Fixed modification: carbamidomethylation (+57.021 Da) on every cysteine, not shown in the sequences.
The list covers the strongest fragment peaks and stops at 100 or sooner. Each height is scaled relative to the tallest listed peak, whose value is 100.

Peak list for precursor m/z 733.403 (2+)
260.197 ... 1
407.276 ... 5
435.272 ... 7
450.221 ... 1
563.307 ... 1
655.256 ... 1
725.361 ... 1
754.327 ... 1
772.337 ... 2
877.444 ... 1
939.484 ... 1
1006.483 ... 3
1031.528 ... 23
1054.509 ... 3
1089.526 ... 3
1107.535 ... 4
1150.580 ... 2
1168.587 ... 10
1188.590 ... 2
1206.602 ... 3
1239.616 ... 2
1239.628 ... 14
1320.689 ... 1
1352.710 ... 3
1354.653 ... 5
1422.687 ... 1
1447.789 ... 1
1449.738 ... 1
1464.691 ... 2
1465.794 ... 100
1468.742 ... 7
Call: LIAHPESEETVLK
Confidence: near certain, 99%
Could also be: none found
Formula: C65H108N16O22
Theoretical neutral mass: 1464.7824 Da
Share of listed intensity explained: 79%
Bonds covered: 8 of 12
Precursor neutral mass: 1464.791 Da
Residues whose order the peaks leave open: P5-E8, L12-K13
Peak assignments:
260.197 → y2
407.276 → a4
435.272 → b4
877.444 → b8
1006.483 → b9
1031.528 → y9
1089.526 → b10-H2O
1107.535 → b10
1150.580 → y10-H2O
1168.587 → y10
1188.590 → b11-H2O
1206.602 → b11
1239.616 → y11
1352.710 → y12
1465.794 → precursor
Apparently also in the isolation window: IDGKDYNVLTSDK (2+, m/z 734.37): y4 450.221, y5 563.307, y8 939.484, y9 1054.509, y11 1239.628, y12 1354.653

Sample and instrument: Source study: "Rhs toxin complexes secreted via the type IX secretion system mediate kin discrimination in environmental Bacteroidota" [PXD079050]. Sample origin: Chryseobacterium nematophagum. Overnight culture supernatants were filtered and proteins precipitated with TCA, then digested with trypsin by FASP. Peptides were run by nanoLC on a C18 Aurora column coupled to a timsTOF HT in DDA-PASEF mode. Sample conditions: material: culture supernatant (secreted proteins); time: overnight culture; extract: TCA precipitation. The proteins were cleaved with trypsin. The measurements were made on timsTOF HT.